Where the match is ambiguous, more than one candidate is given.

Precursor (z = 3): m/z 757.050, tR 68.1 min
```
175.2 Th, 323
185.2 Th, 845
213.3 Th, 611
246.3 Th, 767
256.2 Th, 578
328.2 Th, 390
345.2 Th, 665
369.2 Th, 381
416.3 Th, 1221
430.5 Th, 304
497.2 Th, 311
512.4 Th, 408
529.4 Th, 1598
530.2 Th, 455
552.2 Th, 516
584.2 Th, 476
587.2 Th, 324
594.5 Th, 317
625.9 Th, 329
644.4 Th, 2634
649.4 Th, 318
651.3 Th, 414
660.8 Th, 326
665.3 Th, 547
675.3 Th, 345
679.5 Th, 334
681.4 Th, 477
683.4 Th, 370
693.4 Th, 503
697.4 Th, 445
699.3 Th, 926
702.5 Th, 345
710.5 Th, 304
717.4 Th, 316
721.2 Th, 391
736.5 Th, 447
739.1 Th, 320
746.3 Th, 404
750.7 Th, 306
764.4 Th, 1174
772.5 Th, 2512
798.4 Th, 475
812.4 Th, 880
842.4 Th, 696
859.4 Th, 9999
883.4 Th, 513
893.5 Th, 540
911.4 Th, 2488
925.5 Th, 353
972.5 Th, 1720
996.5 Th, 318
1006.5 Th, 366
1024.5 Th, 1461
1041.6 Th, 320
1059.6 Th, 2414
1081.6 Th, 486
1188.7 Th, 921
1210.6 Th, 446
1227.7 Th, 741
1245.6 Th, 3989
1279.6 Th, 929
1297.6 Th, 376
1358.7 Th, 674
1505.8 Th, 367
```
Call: VLDSDYAFIGESISQDLAVAR, almost certain
Mods: none | Chemical formula: C100H157N25O35 | Calculated monoisotopic mass: 2268.1274 Da | Explained intensity: 78% | From protein: Glutamate receptor (LOC110088229, A0A6J0V3G7) | Position in protein: 328-348 | Neutral mass: 2268.128 Da | Stretches of unproven order: V1-L2, D3-Y6
Explained peaks:
175.2	y1
246.3	y2
345.2	y3
416.3	y4
529.4	y5
644.4	y6
772.5	y7
859.4	y8
972.5	y9
1059.6	y10
1188.7	y11
1245.6	y12
1358.7	y13
1505.8	y14
213.3	b2
693.4	b6
764.4	b7
911.4	b8
1024.5	b9
1081.6	b10
1210.6	b11
1297.6	b12
649.4	b12++
842.4	y8-NH3
1041.6	y10-H2O
1227.7	y12-H2O
675.3	b6-H2O
746.3	b7-H2O
893.5	b8-H2O
1006.5	b9-H2O
1279.6	b12-H2O
185.2	a2
665.3	a6
883.4	a8

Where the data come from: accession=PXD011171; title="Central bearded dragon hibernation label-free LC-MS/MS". Sample source (organism): Pogona vitticeps. The sample was digested using trypsin. The experiment used Orbitrap Fusion Lumos as its mass spectrometer. Expect fragment mass errors of up to 0.5 m/z.